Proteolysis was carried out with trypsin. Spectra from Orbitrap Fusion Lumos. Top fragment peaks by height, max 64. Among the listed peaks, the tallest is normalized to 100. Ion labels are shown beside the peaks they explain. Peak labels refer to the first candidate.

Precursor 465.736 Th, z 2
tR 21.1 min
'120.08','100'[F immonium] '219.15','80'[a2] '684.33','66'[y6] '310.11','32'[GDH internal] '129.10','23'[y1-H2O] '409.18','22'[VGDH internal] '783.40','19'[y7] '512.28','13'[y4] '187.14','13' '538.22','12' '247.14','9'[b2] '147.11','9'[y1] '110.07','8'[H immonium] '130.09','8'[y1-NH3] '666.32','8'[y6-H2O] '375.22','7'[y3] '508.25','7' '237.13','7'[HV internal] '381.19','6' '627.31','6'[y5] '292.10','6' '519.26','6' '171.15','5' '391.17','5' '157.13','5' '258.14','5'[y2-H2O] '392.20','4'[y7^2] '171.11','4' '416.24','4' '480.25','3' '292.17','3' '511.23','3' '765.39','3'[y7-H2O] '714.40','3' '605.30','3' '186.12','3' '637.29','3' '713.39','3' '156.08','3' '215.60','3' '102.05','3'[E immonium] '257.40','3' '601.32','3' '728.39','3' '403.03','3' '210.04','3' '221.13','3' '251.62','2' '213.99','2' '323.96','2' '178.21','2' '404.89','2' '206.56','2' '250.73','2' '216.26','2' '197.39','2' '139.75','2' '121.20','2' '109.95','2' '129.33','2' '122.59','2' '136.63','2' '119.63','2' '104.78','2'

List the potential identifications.
- FVGDHVEK | confident, 99%

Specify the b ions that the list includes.
b2.

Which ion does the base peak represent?
m/z 120.08 = F immonium; the immonium ion of phenylalanine.

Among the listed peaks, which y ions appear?
y1, y3, y4, y5, y6 and y7.